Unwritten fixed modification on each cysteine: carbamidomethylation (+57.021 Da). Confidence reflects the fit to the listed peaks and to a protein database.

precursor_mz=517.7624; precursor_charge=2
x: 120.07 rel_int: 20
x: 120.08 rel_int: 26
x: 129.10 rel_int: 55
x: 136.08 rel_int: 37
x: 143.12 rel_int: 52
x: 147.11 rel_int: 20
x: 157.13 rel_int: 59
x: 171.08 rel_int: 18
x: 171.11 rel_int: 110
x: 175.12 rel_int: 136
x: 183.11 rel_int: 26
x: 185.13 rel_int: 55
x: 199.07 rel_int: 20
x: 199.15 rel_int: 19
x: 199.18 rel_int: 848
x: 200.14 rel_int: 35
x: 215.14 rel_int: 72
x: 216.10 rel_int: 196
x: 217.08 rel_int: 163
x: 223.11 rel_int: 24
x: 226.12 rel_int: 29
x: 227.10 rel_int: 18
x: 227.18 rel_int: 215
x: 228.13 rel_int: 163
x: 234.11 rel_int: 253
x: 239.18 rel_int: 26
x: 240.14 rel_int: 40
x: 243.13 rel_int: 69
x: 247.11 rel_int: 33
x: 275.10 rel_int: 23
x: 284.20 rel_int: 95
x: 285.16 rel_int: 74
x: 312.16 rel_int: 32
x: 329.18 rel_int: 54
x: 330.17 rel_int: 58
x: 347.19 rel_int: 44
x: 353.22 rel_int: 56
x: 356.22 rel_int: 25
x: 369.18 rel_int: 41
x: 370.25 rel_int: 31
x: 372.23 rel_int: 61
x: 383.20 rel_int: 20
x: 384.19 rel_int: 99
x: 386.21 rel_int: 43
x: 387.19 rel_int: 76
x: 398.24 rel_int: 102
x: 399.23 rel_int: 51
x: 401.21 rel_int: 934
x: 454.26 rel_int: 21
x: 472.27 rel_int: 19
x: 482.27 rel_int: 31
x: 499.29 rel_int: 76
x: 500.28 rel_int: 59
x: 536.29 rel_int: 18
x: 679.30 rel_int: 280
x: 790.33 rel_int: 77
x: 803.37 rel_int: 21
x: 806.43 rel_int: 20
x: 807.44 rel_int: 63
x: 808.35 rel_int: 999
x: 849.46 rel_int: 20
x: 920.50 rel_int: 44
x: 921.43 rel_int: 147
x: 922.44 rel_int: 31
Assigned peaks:
* 136.08 = immonium Y
* 175.12 = y1
* 199.18 = a2
* 215.14 = int IE-CO
* 227.10 = int PE
* 227.18 = b2
* 243.13 = int IE
* 356.22 = b3
* 383.20 = y3-H2O
* 384.19 = y3-NH3
* 401.21 = y3
* 679.30 = y5
* 790.33 = y6-H2O
* 808.35 = y6
* 921.43 = y7
Plausible peptides:
1) LIEYDPER - 0.98
Molecular formula: C46H71N11O16; Theoretical neutral mass: 1033.5080 Da; Mass error: +2.1 ppm; Matched intensity: 59%; Bond coverage: 5 of 7; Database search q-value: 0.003; Protein match: H/ACA ribonucleoprotein complex subunit DKC1 (dkc1, F1Q749); Protein's organism: Danio rerio; Residues the ladder does not order: Y4-D5, P6-E7

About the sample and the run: The sample was taken from Danio rerio. Sample conditions: material: gut; genotype: wild type. The enzyme used for digestion was trypsin. Fragment spectra were generated by HCD and measured on Orbitrap Exploris 480.